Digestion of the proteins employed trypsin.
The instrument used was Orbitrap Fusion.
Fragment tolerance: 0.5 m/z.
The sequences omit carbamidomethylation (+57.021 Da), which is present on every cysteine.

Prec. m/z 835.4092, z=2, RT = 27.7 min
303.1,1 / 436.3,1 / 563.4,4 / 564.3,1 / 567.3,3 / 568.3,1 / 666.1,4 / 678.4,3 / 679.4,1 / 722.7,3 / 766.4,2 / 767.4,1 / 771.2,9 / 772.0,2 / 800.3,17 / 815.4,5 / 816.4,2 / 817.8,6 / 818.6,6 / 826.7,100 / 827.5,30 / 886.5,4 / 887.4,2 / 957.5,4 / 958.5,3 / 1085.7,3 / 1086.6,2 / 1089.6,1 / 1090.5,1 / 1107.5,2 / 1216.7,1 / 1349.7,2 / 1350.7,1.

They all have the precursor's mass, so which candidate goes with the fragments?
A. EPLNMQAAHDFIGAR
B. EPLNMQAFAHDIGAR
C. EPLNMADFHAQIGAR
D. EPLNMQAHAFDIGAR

A; EPLNMQAAHDFIGAR. b and y ions with a match: 12 for A, 8 for B, 7 for C and 9 for D.

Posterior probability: 0.99
Peak assignments:
ion	m/z
y5	563.4
y6	678.4
y7	815.4
y8	886.5
y9	957.5
y10	1085.7
y12++	666.1
y13++	722.7
y14++	771.2
b10	1107.5
b5-H2O	567.3
b7-H2O	766.4
b10-H2O	1089.6
b12-H2O	1349.7
parent-H2O++	826.7
y5 13C	564.3
y6 13C	679.4
y7 13C	816.4
y8 13C	887.4
y9 13C	958.5
y10 13C	1086.6